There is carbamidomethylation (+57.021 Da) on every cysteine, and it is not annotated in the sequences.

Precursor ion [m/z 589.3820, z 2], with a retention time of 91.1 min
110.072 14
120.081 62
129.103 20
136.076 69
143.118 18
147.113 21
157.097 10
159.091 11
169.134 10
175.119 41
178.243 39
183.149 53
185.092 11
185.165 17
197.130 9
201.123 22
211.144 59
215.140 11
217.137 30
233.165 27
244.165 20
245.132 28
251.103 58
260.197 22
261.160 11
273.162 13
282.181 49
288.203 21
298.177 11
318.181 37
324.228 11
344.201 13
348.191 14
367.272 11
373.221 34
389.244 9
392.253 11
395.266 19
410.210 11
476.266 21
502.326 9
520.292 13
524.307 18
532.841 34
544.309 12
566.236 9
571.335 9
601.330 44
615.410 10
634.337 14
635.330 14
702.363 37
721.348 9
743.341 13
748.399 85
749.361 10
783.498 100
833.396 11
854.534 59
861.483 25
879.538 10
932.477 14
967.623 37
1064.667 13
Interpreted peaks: {"129.103": "y1-H2O", "147.113": "y1", "183.149": "a2", "211.144": "b2", "260.197": "y2", "282.181": "int PLA", "324.228": "b3", "367.272": "a4", "389.244": "y3", "392.253": "y7^2", "395.266": "b4", "502.326": "y4", "524.307": "int PAILE", "532.841": "y10^2", "615.410": "y5", "783.498": "y7", "854.534": "y8", "967.623": "y9", "1064.667": "y10"}
Call: LPLAPAILELK
Confidence: 0.99
Elemental formula: C57H100N12O14 | Theoretical neutral mass: 1176.7482 Da | Precursor error: +1.1 ppm | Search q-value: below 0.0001 | Protein: Glucosyl-3-phosphoglycerate synthase (Moth_0453, Q2RLA5) | Organism: Moorella thermoacetica
Likely interfering peptide: GLFIFGPVGSGK (2+), giving b3 318.181, y4 348.191, y6 544.309, y7 601.330, y8 748.399, y9 861.483

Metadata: The specimen is from Moorella thermoacetica ATCC 39073. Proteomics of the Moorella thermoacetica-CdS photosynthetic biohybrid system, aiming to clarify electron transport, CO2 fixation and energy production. The proteins underwent trypsin digestion. Instrument: Orbitrap Fusion Lumos (fragmentation by HCD).